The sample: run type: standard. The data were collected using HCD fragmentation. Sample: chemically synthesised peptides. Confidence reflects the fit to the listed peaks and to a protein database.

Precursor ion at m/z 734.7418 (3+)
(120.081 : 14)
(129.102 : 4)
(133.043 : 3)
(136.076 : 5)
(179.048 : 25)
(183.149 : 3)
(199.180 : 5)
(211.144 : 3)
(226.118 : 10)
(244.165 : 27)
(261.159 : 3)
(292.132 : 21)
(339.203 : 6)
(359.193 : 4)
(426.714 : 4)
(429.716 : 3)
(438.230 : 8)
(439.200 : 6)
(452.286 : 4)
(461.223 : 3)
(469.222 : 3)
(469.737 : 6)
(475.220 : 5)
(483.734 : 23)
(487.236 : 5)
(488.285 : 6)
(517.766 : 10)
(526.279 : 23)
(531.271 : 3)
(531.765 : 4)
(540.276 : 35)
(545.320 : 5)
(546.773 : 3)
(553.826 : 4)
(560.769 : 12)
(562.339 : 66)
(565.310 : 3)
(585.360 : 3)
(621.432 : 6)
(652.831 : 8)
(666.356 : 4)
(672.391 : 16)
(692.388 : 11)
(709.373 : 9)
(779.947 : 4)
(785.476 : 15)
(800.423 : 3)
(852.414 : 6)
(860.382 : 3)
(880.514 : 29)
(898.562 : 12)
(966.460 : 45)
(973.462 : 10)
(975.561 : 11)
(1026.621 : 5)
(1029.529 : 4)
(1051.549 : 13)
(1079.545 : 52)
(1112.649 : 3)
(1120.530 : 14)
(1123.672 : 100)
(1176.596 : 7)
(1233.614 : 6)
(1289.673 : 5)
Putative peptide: IRQFFC[Carbamidomethyl]NIPQLLSLLDPK 0.99
Calculated mass: 2201.2031 Da; Intensity explained: 68%; Cleavages seen: 12 of 17; Residues the ladder does not order: I1-F4, P17-K18
Peak assignments:
mz,ion
120.081,imm(F)
129.102,y1-18
133.043,imm(C(cam))
183.149,int IP-28
211.144,int IP
226.118,int PQ
244.165,y2
339.203,int IPQ
359.193,y3
426.714,b6^2+
452.286,int IPQL
475.220,b7-17^2+
483.734,b7^2+
531.271,b8-18^2+
531.765,b8-17^2+
540.276,b8^2+
545.320,b4
553.826,y10-17^2+
562.339,y10^2+
585.360,y5
652.831,b10^2+
672.391,y6
692.388,b5
709.373,b11^2+
785.476,y7
800.423,b13-18^2+
852.414,b6
898.562,y8
966.460,b7
1026.621,y9
1051.549,a8
1079.545,b8
1123.672,y10
1176.596,b9